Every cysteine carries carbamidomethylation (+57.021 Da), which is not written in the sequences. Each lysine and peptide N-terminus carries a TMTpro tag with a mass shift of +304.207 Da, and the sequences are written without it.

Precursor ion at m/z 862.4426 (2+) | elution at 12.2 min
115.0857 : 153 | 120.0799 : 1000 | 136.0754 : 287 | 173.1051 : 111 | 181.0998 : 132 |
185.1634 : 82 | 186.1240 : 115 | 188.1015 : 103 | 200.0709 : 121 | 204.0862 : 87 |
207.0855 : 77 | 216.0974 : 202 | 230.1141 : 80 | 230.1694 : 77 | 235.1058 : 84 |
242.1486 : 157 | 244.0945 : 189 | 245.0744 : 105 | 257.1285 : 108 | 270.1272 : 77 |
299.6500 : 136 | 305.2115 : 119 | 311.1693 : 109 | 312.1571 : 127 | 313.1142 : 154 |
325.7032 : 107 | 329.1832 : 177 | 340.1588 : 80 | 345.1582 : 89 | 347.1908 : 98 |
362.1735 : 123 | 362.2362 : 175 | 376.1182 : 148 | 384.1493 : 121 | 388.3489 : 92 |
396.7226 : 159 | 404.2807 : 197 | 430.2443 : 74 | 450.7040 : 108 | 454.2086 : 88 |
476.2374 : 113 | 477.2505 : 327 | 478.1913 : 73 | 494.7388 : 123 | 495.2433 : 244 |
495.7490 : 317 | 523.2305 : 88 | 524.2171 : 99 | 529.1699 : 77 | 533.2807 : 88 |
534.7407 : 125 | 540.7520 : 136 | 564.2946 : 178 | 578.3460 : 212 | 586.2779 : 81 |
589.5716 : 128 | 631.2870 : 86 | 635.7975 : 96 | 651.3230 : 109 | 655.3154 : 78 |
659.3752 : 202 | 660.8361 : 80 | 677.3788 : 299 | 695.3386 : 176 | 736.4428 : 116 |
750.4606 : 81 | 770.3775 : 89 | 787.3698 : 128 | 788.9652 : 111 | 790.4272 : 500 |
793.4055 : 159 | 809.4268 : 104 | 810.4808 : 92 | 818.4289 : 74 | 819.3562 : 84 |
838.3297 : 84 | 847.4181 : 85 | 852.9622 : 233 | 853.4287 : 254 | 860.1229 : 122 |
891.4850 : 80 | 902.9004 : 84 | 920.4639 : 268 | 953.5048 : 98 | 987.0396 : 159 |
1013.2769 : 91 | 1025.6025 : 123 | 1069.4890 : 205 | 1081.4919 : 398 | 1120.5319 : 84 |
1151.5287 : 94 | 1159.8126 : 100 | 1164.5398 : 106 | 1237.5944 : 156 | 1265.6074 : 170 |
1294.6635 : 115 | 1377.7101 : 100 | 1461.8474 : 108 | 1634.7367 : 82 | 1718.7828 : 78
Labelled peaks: 305.2115 cleaved tag, 329.1832 y3-18, 347.1908 y3, 362.2362 b1, 564.2946 b3, 677.3788 b4, 920.4639 b6, 1151.5287 b8, 1377.7101 b10
Call: GDSIDQCALIQSI
Est. probability: 65%
Could also be: something else [35%]
Neutral mass: 1722.871 Da

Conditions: The biological source of the sample is Homo sapiens. The sample: run type: fraction series; material: spinal cord tissue; extract: high-pH reversed-phase peptide fraction; fraction: 55. Digestion: trypsin. Setup: Orbitrap Astral, HCD.